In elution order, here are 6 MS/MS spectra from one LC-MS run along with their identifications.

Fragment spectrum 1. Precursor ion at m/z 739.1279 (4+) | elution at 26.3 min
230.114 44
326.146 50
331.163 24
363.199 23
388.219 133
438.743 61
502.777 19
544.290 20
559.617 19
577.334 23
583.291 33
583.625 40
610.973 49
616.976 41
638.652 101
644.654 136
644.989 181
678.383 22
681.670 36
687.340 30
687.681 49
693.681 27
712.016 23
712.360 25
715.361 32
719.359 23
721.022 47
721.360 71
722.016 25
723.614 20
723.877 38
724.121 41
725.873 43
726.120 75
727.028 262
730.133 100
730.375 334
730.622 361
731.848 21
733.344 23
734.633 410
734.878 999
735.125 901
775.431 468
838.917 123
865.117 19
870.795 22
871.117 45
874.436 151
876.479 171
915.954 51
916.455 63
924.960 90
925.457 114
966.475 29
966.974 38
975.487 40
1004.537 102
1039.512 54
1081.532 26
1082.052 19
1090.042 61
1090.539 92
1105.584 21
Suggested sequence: STHPSPPTTRTSETPVATTQTPTTLTSR, 90%
Monoisotopic mass: 2952.4789 Da | Explained intensity: 71%
Labelled peaks: 734.878 [parent-NH3++++], 735.125 [parent-NH3++++ 13C], 775.431 [y7], 734.633 [parent-H2O++++], 727.028 [b21+++], 876.479 [y8], 874.436 [b17++], 388.219 [y7++], 838.917 [b16++], 925.457 [b18++ 13C], 1004.537 [y9], 1090.539 [b21++ 13C], 924.960 [b18++], 916.455 [b18-NH3++], 438.743 [y8++], 1090.042 [b21++], 1039.512 [b20++], 915.954 [b18-H2O++], 326.146 [b3], 230.114 [internal TQ], 616.976 [b18+++], 975.487 [b19++], 583.625 [b17+++ 13C], 966.974 [b19-NH3++], 583.291 [b17+++], 966.475 [b19-H2O++], 1081.532 [b21-NH3++], 331.163 [internal TTQ], 577.334 [y5], 363.199 [y3], 678.383 [y6], 731.848 [b14-H2O++], 1105.584 [y10], 544.290 [y10-H2O++], 559.617 [b16+++], 502.777 [y9++]

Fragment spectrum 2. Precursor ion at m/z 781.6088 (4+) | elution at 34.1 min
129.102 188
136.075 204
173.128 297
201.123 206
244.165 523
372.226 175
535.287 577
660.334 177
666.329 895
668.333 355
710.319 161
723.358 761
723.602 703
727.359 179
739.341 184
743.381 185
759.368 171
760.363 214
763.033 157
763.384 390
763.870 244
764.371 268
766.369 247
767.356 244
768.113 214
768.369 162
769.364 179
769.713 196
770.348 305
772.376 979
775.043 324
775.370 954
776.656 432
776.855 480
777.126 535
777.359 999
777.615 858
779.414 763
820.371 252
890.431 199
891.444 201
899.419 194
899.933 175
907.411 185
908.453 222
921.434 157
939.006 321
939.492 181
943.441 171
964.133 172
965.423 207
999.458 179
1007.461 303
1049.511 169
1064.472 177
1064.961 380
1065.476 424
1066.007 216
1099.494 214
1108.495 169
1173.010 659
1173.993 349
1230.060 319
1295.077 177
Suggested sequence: SIPEKGLEPEHSFSGSDSEDSELMYQPK, 90%
Monoisotopic mass: 3122.4026 Da | Explained intensity: 40%
Labelled peaks: 777.359 [parent-NH3++++], 666.329 [y5], 777.615 [parent-NH3++++ 13C], 779.414 [y6], 1173.010 [b22++], 535.287 [y4], 244.165 [y2], 1064.961 [b20++], 1007.461 [b19++], 173.128 [a2], 908.453 [y7], 1099.494 [b21-H2O++], 201.123 [b2], 136.075 [immonium Y], 891.444 [y7-NH3], 890.431 [y7-H2O], 899.419 [b17++], 129.102 [y1-H2O], 1295.077 [b24++], 372.226 [y3], 1108.495 [b21++], 710.319 [b20+++]

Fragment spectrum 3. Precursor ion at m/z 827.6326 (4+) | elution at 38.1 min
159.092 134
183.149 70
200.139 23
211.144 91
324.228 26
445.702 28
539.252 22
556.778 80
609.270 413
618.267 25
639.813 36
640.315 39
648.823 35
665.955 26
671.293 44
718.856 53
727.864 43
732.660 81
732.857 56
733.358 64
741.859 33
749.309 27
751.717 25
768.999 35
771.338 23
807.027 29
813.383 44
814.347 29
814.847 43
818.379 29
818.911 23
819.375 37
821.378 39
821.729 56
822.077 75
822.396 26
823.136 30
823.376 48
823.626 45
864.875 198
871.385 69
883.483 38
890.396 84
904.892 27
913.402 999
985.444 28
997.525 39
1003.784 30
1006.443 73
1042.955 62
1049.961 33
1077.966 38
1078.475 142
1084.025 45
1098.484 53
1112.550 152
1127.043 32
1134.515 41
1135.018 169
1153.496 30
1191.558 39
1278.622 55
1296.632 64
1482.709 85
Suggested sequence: IWQRDLANDPSWPPLNQTSHSDMPEC[Carbamidomethyl]GR, 90%
Monoisotopic mass: 3306.4935 Da | Explained intensity: 67%
Labelled peaks: 913.402 [y16++], 609.270 [y16+++], 864.875 [y15++], 1112.550 [b9], 159.092 [immonium W], 211.144 [internal PL], 1482.709 [b12], 732.660 [y19+++], 556.778 [b9++], 1006.443 [y17++], 183.149 [internal PL-CO], 1296.632 [b11], 733.358 [b12-H2O++ 13C], 732.857 [b12-H2O++], 1278.622 [b11-H2O], 1098.484 [y19++], 823.376 [parent-NH3++++], 823.626 [parent-NH3++++ 13C], 671.293 [y17+++], 640.315 [b11-H2O++ 13C], 997.525 [b8], 883.483 [b7], 639.813 [b11-H2O++], 648.823 [b11++], 1049.961 [y18++], 741.859 [b12++], 823.136 [parent-H2O++++], 749.309 [y6], 904.892 [y16-NH3++], 618.267 [y5]

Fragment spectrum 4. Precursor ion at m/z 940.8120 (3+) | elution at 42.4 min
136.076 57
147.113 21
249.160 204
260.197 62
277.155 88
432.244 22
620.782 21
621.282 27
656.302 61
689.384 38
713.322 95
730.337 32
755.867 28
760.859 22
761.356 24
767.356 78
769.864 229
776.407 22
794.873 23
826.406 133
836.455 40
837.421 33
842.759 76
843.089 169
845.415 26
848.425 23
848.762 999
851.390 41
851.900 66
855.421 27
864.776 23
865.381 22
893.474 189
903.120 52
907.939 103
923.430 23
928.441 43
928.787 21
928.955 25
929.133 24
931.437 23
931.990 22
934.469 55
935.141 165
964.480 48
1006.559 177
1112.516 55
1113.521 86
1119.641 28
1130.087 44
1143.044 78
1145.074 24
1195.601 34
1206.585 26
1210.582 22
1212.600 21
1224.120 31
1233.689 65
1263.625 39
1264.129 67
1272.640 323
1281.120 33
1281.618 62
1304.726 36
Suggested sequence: LYPGTGSKSDHGTSQANILGFSGIGDIK, 99%
Monoisotopic mass: 2819.4090 Da | Explained intensity: 62%
Labelled peaks: 848.762 [y26+++], 1272.640 [y26++], 249.160 [a2], 893.474 [y9], 1006.559 [y10], 935.141 [parent-NH3+++], 907.939 [b18++], 277.155 [b2], 1264.129 [y26-NH3++], 1233.689 [y12], 260.197 [y2], 1281.618 [b26++ 13C], 136.076 [immonium Y], 903.120 [y27+++], 964.480 [b19++], 851.390 [b17++], 836.455 [y8], 1263.625 [y26-H2O++], 689.384 [y7], 1304.726 [y13], 1195.601 [y24++], 1281.120 [b26++], 1224.120 [y25++], 1119.641 [y11], 1145.074 [y23++], 432.244 [y4], 147.113 [y1]

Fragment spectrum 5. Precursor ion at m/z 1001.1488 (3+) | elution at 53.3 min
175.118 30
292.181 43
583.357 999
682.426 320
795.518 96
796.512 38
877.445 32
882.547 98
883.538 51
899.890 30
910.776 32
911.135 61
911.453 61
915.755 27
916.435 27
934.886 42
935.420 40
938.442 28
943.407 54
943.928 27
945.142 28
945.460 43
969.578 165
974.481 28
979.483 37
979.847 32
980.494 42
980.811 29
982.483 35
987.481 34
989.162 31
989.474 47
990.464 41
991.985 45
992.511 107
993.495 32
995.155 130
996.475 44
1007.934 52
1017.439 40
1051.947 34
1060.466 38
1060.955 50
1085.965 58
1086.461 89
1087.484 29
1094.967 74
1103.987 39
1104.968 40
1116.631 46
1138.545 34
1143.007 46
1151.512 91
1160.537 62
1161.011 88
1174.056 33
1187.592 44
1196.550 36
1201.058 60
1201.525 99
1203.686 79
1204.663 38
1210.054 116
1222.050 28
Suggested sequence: LNASDSDEGINKEMMYSFSSLVPPTIR, 90%
Monoisotopic mass: 3000.4209 Da | Explained intensity: 63%
Labelled peaks: 583.357 [y5], 682.426 [y6], 969.578 [y9], 995.155 [parent-H2O+++], 1210.054 [b22++], 1201.525 [b22-NH3++], 882.547 [y8], 795.518 [y7], 1151.512 [b21-H2O++], 1203.686 [y11], 1094.967 [b20-H2O++], 1160.537 [b21++], 1201.058 [b22-H2O++], 943.407 [b17++], 1007.934 [b18-H2O++], 1116.631 [y10], 991.985 [y17-NH3++], 292.181 [y5++], 934.886 [b17-NH3++], 1103.987 [b20++], 1060.466 [b19++], 1051.947 [b19-NH3++], 175.118 [y1], 899.890 [b16++]

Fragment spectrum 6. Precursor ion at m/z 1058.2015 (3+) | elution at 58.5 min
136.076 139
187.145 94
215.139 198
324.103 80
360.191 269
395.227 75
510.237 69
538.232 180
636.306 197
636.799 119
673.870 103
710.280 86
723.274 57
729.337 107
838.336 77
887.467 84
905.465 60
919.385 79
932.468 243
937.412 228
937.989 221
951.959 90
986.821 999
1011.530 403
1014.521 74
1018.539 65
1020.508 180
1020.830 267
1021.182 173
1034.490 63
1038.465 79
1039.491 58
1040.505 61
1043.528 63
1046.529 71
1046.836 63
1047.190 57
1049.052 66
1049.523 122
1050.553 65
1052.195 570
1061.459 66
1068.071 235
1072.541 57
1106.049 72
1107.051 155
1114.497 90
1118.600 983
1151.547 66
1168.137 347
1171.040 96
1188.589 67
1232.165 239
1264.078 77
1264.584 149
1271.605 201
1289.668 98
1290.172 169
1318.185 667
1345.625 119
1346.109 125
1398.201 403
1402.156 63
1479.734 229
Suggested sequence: LTYC[Carbamidomethyl]GDQVTLFTDQALSQILSSEEGRIK, 99%
Monoisotopic mass: 3171.5758 Da | Explained intensity: 71%
Labelled peaks: 986.821 [y26+++], 1118.600 [y20++], 1318.185 [y24++], 1052.195 [parent-H2O+++], 1398.201 [y25++], 1011.530 [y18++], 1168.137 [y21++], 360.191 [b3-H2O], 932.468 [y25+++], 1232.165 [y22++], 1068.071 [y19++], 1479.734 [y26++], 937.412 [b8], 937.989 [y17++], 215.139 [b2], 538.232 [b4], 1020.508 [y27+++], 1290.172 [y23++ 13C], 136.076 [immonium Y], 673.870 [y12++], 1289.668 [y23++], 187.145 [a2], 710.280 [b6], 887.467 [y16++], 324.103 [internal YC[Carbamidomethyl]], 919.385 [b8-H2O], 1038.465 [b9], 838.336 [b7], 510.237 [a4], 1151.547 [b10], 1018.539 [y9], 905.465 [y8]

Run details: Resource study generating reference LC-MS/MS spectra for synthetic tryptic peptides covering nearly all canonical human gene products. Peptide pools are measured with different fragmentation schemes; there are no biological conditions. Sample conditions: run type: standard. The peptide ions were fragmented by HCD. Sample: chemically synthesised peptides.